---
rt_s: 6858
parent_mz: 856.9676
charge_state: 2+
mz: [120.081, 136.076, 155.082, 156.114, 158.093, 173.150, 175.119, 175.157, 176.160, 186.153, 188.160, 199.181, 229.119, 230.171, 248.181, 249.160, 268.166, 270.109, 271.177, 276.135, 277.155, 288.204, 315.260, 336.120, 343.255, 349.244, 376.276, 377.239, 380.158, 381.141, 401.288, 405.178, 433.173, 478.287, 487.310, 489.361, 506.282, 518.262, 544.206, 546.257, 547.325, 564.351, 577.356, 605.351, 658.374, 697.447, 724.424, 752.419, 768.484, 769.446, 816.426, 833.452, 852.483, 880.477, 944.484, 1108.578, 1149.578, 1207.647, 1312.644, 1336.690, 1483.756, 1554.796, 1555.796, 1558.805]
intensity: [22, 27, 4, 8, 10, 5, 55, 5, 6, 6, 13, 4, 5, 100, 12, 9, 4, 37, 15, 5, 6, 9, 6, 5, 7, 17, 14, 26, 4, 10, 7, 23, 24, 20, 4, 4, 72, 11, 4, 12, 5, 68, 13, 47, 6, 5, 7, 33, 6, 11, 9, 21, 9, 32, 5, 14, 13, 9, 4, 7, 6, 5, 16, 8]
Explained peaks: y1 +R 175.119; y2 +I 288.204; y3 +I 401.288; y4 +Y 564.351; y7 +PGD 833.452; y9 +FQ 1108.578; y10 +V 1207.647; y11 +E 1336.690; b1 +(+229.16)-F 377.239; b2 +E 506.282; b3 +V 605.351; b4 +F 752.419; b5 +Q 880.477; b8 +PGD 1149.578; b9 +Y 1312.644; y1-NH3 158.093; y2-NH3 271.177; y4-NH3 547.325; y7-NH3 816.426; y8-NH3 944.484; a1 349.244; a2 478.287; a3 577.356; a4 724.424; a5 852.483; int PG 155.082; int EV 229.119; int YI-CO 249.160; int PGD 270.109; int FQ 276.135; int YI 277.155; int GDY 336.120; int PGDY 433.173; int PGDYI 546.257; F immonium 120.081; Y immonium 136.076; cleaved tag 230.171
Leading candidate: (+229.16)-FEVFQPGDYIIR
Confidence: 0.99
Monoisotopic mass: 1711.9136 Da | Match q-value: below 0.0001 | Neutral mass: 1711.921 Da | Order taken from the database: P6-D8

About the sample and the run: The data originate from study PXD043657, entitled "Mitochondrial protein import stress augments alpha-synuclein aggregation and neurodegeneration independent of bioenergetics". The sample derives from Mus musculus. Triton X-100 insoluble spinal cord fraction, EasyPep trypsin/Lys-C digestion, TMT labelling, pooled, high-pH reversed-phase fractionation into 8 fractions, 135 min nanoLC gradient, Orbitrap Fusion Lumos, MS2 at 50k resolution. Experimental condition: material: spinal cord, Triton X-100 insoluble fraction; extract: 0.5% Triton X-100 insoluble fraction. Protease used: trypsin. Data acquired on Orbitrap Fusion Lumos.